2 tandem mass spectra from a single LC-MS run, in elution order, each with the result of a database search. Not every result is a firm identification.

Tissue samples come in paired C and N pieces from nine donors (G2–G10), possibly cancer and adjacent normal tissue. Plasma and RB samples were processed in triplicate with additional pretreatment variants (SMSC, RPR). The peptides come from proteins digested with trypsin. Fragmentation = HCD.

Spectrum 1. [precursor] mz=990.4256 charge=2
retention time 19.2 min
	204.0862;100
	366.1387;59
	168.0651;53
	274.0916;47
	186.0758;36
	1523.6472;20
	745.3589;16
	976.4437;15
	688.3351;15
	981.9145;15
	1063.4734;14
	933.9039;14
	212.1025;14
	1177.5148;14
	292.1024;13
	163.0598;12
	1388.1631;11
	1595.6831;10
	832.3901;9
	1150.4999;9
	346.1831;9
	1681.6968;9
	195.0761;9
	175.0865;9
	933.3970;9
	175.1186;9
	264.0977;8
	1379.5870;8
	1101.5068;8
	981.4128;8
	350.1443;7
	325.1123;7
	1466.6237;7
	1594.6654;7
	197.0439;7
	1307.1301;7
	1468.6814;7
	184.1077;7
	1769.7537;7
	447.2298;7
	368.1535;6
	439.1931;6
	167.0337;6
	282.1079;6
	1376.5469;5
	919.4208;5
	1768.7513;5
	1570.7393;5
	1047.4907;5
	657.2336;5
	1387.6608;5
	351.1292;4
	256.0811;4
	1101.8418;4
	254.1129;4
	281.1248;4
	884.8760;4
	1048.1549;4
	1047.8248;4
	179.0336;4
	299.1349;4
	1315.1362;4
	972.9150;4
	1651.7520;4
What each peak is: y1 = 175.1186, y3 = 346.1831, y4 = 447.2298, y7 = 688.3351, y8 = 745.3589, y9 = 832.3901, y10 = 919.4208, y11 = 976.4437, y12 = 1063.4734, y13 = 1177.5148, y14 = 1379.5870, y15 = 1466.6237, y16 = 1523.6472, y17 = 1594.6654, y18 = 1681.6968, y19 = 1768.7513, y19++ = 884.8760, y20++ = 933.3970, b2 = 212.1025, b3 = 299.1349, b2-NH3 = 195.0761, b3-H2O = 281.1248, b3-NH3 = 282.1079, b4-H2O = 368.1535, b5-H2O = 439.1931, a2 = 184.1077, p-H2O++ = 981.4128, p-NH3++ = 981.9145, y20++ isotope = 933.9039, y19 isotope = 1769.7537
Candidate: NPSSAGSW(+15.99)NSGSSGPGSTGNR [fairly confident]
Molecular formula: C77H118N28O34
Intensity explained: 37%
Residues whose order the peaks leave open: P15-S17, G19-N20

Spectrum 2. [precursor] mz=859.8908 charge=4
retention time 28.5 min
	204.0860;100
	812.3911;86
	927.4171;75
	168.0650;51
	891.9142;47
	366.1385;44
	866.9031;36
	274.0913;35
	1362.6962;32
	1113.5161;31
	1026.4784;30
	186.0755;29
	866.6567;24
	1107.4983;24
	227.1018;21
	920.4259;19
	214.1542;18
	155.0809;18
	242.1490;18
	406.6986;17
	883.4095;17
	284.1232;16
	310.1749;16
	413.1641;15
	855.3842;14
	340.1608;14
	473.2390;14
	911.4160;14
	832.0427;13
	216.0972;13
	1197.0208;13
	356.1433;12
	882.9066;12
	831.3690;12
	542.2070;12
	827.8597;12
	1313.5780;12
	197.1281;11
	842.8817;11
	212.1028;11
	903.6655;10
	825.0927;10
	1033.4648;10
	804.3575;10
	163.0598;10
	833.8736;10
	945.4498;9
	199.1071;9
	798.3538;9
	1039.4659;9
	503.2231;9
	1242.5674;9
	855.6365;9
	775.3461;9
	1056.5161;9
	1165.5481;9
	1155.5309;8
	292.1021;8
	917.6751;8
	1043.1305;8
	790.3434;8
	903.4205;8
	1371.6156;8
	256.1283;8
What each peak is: y2 = 310.1749, y3 = 473.2390, y6 = 812.3911, y6++ = 406.6986, y7 = 927.4171, y8 = 1026.4784, y9 = 1113.5161, y10 = 1242.5674, y11 = 1371.6156, y14++ = 827.8597, b2 = 242.1490, b18++ = 891.9142, b19++ = 920.4259, b21++ = 1033.4648, y13-H2O++ = 790.3434, b17-NH3++ = 833.8736, b18-H2O++ = 882.9066, b18-NH3++ = 883.4095, b19-H2O++ = 911.4160, b24-H2O++ = 1197.0208, a2 = 214.1542, p-H2O++++ = 855.3842, p-NH3++++ = 855.6365, GP internal = 155.0809, PE-CO internal = 199.1071, PN internal = 212.1028, SQ internal = 216.0972, PE internal = 227.1018, GPE internal = 284.1232, HTT internal = 340.1608, PEE internal = 356.1433, GPEE internal = 413.1641, PNQY internal = 503.2231
Candidate: QLSQATAAATNHTTDN(+0.98)GVGPEEESVDPNQYYK [leaning]; else QLSQATAAATN(+0.98)HTTDNGVGPEEESVDPNQYYK [doubtful]
The site of the modification is ambiguous.